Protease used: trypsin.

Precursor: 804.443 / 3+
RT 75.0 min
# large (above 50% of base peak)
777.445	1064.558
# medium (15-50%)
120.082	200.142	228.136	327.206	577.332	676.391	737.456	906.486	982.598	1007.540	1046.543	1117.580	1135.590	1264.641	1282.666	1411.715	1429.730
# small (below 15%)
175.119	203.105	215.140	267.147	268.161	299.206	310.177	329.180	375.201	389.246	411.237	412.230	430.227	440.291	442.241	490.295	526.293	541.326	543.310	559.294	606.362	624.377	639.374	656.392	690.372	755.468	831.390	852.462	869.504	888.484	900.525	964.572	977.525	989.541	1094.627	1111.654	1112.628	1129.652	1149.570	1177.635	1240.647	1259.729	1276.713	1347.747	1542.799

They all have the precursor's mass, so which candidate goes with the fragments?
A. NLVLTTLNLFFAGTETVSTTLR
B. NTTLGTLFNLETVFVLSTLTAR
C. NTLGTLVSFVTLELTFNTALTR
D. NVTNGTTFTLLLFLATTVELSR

A (NLVLTTLNLFFAGTETVSTTLR). Count of matched b and y ions: 23 for A, 2 for B, 5 for C and 1 for D.

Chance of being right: 99%
Peak assignments:
120.08: immonium F
175.12: y1
200.14: a2
215.14: int LT
228.14: b2
299.21: a3
310.18: b3-NH3
327.21: b3
329.18: int TLN
375.20: int NLF
389.25: y3
430.23: int TTLN
440.29: b4
490.30: y4
541.33: b5
559.29: y11-H2O 2+
577.33: y5
624.38: b6-H2O
676.39: y6
737.46: b7-H2O
755.47: b7
777.45: y7
869.50: b8
888.48: y8-H2O
906.49: y8
964.57: b9-H2O
977.53: y18-H2O 2+
982.60: b9
989.54: y9-H2O
1007.54: y9
1046.54: y10-H2O
1064.56: y10
1111.65: b10-H2O
1112.63: b10-NH3
1117.58: y11-H2O
1129.65: b10
1135.59: y11
1264.64: y12-H2O
1276.71: b11
1282.67: y12
1347.75: b12
1411.72: y13-H2O
1429.73: y13
1542.80: y14